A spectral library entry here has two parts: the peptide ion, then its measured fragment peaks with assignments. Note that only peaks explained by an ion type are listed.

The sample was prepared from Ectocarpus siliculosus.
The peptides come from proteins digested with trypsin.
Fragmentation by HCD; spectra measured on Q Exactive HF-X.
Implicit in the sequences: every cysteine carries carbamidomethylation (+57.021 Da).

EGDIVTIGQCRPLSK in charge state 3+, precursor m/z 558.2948
[580.317,100] y10^2+
[945.494,79] y8
[187.144,69] TI-CO internal
[629.851,67] y11^2+
[473.250,51] y8^2+
[529.793,48] y9^2+
[201.124,41] VT internal
[284.088,32] b3-H2O
[397.172,29] b4-H2O
[129.102,24] y1-H2O
[302.098,21] b3
[760.414,17] y6
[234.145,17] y2
[169.061,16] b2-H2O
[1058.576,16] y9
[215.139,15] TI internal
[147.113,14] y1
[173.129,11] VT-CO internal
[185.165,10] IV-CO internal
[928.467,9] y8-NH3
[130.086,8] y1-NH3
[444.282,8] y4
[1159.622,8] y10
[183.113,8] VT-H2O internal
[159.077,8] a2
[229.118,7] DI internal
[621.346,6] y11-H2O^2+ isotope
[620.843,6] y11-H2O^2+
[571.314,6] y10-H2O^2+
[187.072,6] b2
[571.808,5] y10-NH3^2+
[927.483,5] y8-H2O
[686.900,5] y12^2+ isotope
[286.140,5] GDI internal
[686.394,4] y12^2+
[444.739,4] y7^2+
[772.413,4] y14^2+
[213.160,4] IV internal
[436.231,4] y7-NH3^2+
Confidence: confident, 99%

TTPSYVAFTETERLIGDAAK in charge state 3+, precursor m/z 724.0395
[761.398,100] y14^2+
[984.508,89] y18^2+
[935.980,74] y17^2+
[892.465,61] y16^2+
[810.933,61] y15^2+
[656.674,59] y18^3+
[175.107,51] a2
[185.092,45] b2-H2O
[348.155,45] PSY internal
[725.880,39] y13^2+
[289.187,37] y3
[330.144,36] PSY-H2O internal
[203.102,34] b2
[461.234,22] y5
[447.224,21] PSYV internal
[419.232,18] VAFT internal
[652.349,16] y12^2+
[1521.799,15] y14
[218.150,15] y2
[1303.687,14] y12
[1450.753,14] y13
[518.263,12] PSYVA internal
[941.470,10] b17^2+
[926.971,9] y17-H2O^2+
[975.502,9] y18-H2O^2+
[235.145,8] YV-CO internal
[263.138,8] YV internal
[251.103,7] SY internal
[1202.630,7] y11
[1073.587,6] y10
[665.324,6] PSYVAF internal
[350.169,6] SYV internal
[201.124,5] y2-NH3
[171.113,5] VA internal
Confidence: confident, 99%

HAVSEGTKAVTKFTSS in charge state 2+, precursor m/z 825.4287
[209.103,100] b2
[678.868,35] b13^2+
[308.172,33] b3
[729.892,29] b14^2+ isotope
[729.392,27] b14^2+
[181.109,25] a2
[816.423,23] precursor-H2O^2+
[290.162,23] b3-H2O
[670.350,21] y6
[772.907,20] b15^2+
[605.332,19] b12^2+
[1342.687,19] y13
[1441.751,18] y14
[980.517,17] b10
[669.863,12] b13-H2O^2+
[524.246,12] b5
[569.292,11] y5
[720.386,10] b14-H2O^2+
[230.150,10] TK internal
[764.410,9] b15-H2O^2+ isotope
[810.412,9] b8
[757.401,9] y15^2+ isotope
[1126.619,7] y11
[763.903,7] b15-H2O^2+
[1081.562,7] b11
[881.440,6] b9
[721.379,6] y14^2+
[1209.653,6] b12
[756.897,6] y15^2+
[840.448,6] y8
[682.321,5] b7
[863.442,5] b9-H2O
[193.083,5] y2
[769.411,5] y7
[441.201,4] y4
[249.124,4] FT internal
[968.545,4] y9
[395.206,4] b4
[506.241,4] b5-H2O
[541.290,4] b11^2+
[1512.800,4] y15
[189.088,4] TS internal
[581.269,3] b6
[1063.557,3] b11-H2O
[221.129,3] FT-CO internal
[792.401,3] b8-H2O
[596.332,3] b12-H2O^2+
Confidence: confident, 99%

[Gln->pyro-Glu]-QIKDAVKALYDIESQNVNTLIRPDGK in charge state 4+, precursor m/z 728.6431
[933.540,100] b9-NH3
[1013.576,42] y9
[900.470,37] b16^2+
[614.833,25] b11^2+
[204.134,23] y2
[638.353,21] b6
[685.403,20] y6
[428.249,20] IKDA internal
[785.909,19] y14^2+
[721.891,18] y13^2+ isotope
[899.522,18] y8
[981.485,16] y17^2+
[572.308,15] y5
[721.384,14] y13^2+
[842.450,14] y15^2+
[662.372,13] b12-H2O^2+
[891.448,12] b16-H2O^2+
[798.479,12] y7
[777.395,12] y14-NH3^2+
[671.370,11] b12^2+
[899.963,10] y16^2+
[1228.670,9] b11
[779.412,9] b14^2+
[996.556,9] y9-NH3
[1113.618,9] b10
[819.469,9] b8-H2O
Confidence: confident, 99%